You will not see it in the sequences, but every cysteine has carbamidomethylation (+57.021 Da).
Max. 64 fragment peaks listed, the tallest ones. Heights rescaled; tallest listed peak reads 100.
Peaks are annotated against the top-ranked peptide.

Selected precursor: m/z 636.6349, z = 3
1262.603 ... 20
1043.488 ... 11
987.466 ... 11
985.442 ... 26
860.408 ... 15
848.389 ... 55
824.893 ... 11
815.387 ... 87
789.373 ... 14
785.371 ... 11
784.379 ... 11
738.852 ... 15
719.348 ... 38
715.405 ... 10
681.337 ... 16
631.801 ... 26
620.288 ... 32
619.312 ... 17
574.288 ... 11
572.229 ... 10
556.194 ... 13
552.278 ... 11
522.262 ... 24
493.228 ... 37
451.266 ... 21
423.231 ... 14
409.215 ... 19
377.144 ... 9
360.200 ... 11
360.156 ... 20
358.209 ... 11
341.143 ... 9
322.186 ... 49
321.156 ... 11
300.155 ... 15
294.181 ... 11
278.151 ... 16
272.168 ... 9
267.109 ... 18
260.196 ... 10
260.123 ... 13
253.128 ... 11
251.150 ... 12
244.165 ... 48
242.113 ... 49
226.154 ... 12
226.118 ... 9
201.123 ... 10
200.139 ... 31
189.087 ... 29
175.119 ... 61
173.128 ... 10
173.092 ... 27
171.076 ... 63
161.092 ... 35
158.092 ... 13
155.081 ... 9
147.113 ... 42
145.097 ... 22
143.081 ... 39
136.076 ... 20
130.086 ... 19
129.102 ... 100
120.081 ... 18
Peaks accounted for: {"147.11": "y1", "244.17": "y2", "358.21": "y3", "574.29": "y5", "815.39": "y8", "1262.60": "y12", "631.80": "y12++", "681.34": "y13++", "738.85": "y14++", "789.37": "y15++", "824.89": "y16++", "860.41": "y17++", "189.09": "b2", "260.12": "b3", "129.10": "y1-H2O", "130.09": "y1-NH3", "226.15": "y2-H2O", "171.08": "b2-H2O", "242.11": "b3-H2O", "161.09": "a2", "341.14": "int(ENP)", "572.23": "int(PSGSEN)", "120.08": "F immonium"}
Peptide: STAATDVN(deam)GFKPSGSENPK
Confidence: 95%
Other candidates: none
PTMs: deamidation on N8
Elemental formula: C80H126N22O32
Explained intensity: 45%
Bonds covered: 11 of 18
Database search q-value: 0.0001
Protein match: OTU domain-containing protein 4 (Otud4, B2RRE7)
Observed mass: 1906.883 Da
Residues whose order the peaks leave open: S1-T2, N8-K11, P12-G14, S15-E16

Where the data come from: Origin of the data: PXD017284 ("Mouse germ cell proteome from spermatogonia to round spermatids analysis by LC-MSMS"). Organism(s): Mus musculus. Proteomic profiling of mouse male germ cells isolated at nine sub-stages of spermatogenesis, from spermatogonia through meiosis to round spermatids. Each sample's peptides were split into five high-pH fractions and each fraction was analysed three times. Sample conditions: material: male germ cells; time: round spermatids; fraction: fraction 1. Digested with trypsin. Which instrument and fragmentation? Q Exactive HF and HCD.